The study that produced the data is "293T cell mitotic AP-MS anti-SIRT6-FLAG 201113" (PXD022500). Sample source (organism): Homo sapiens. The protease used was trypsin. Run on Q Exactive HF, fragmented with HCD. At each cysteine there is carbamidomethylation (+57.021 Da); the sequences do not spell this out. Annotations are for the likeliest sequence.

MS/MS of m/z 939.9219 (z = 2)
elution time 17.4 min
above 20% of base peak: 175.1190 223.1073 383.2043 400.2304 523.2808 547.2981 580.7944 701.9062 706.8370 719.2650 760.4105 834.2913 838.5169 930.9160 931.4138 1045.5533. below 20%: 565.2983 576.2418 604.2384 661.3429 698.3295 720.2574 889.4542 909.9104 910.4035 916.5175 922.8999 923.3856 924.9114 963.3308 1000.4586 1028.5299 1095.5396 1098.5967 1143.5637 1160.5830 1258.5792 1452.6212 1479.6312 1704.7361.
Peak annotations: 175.1190 y1 +R, 400.2304 y3 +PQ, 547.2981 y4 +F, 661.3429 y5 +N, 760.4105 y6 +V, 916.5175 y7 +R, 1045.5533 y8 +E, 523.2808 y8^2, 1160.5830 y9 +D, 580.7944 y9^2, 706.8370 y11^2 +HD, 604.2384 b5, 719.2650 b6 +D, 834.2913 b7 +D, 963.3308 b8 +E, 1704.7361 b14, 383.2043 y3-NH3, 1028.5299 y8-NH3, 1143.5637 y9-NH3, 1258.5792 y10-NH3, 698.3295 y11-NH3^2, 223.1073 a2, 576.2418 a5, 930.9160 parent-H2O^2, 931.4138 parent-NH3^2
Peptide: SYSEHDDERVNFPQR (99%)
Monoisotopic mass: 1877.8293 Da | Precursor error: -0.0 ppm | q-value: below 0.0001 | Taxon: Homo sapiens | Neutral mass: 1877.829 Da | Stretches of unproven order: S1-E4, P13-Q14